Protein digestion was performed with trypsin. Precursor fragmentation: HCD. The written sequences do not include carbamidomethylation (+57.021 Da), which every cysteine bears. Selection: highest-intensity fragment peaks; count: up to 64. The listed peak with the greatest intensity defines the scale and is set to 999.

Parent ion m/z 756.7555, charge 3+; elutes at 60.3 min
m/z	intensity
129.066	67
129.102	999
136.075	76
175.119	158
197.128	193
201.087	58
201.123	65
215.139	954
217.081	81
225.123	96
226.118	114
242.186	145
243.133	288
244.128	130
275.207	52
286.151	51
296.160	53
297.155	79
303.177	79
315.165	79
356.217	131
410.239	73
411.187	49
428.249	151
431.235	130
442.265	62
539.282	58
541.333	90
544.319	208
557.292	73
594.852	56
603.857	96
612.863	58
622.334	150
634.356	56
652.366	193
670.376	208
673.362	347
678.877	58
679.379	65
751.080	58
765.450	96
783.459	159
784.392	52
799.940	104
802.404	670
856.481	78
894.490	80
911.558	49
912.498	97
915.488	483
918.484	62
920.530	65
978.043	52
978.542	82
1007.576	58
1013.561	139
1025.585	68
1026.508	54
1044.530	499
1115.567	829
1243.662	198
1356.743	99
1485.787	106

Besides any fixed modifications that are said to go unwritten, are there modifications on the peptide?
No.

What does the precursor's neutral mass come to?
Evaluating 3 × (m/z − 1.00728) gives 2267.245 Da.

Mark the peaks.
{"175.119": "y1", "303.177": "y2", "431.235": "y3", "544.319": "y4", "673.362": "y5", "802.404": "y6", "915.488": "y7", "1044.530": "y8", "1115.567": "y9", "1243.662": "y10", "622.334": "y10^2", "1356.743": "y11", "678.877": "y11^2", "1485.787": "y12", "799.940": "y13^2", "856.481": "y14^2", "920.530": "y15^2", "978.043": "y16^2", "1013.561": "y17^2", "243.133": "b2", "557.292": "b5", "670.376": "b6", "783.459": "b7", "912.498": "b8", "1025.585": "b9", "612.863": "b11^2", "286.151": "y2-17", "784.392": "y6-18", "225.123": "b2-18", "296.160": "b3-18", "411.187": "b4-18", "539.282": "b5-18", "652.366": "b6-18", "765.450": "b7-18", "894.490": "b8-18", "1007.576": "b9-18", "603.857": "b11-18^2", "215.139": "a2", "751.080": "precursor-17^3", "201.087": "internal AE", "242.186": "internal KL", "244.128": "internal DK", "315.165": "internal ADK", "356.217": "internal LIE", "428.249": "internal IADK", "442.265": "internal ELKA", "679.379": "y11^2 iso1", "978.542": "y16^2 iso1"}

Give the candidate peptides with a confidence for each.
EIADKLIELKAEIEELQQR, 99%

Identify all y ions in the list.
y1, y2, y3, y4, y5, y6, y7, y8, y9, y10, y11, y12, y13, y14, y15, y16 and y17.

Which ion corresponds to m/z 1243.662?
The peak at m/z 1243.662 is the ion y10, which here means the last 10 residues (KAEIEELQQR), charge 1+.

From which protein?
Transcription factor E2F4 (E2F4, Q16254), residues 92 to 110.

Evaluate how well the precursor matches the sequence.
The calculated m/z is 756.7530, so the error is +3.3 ppm.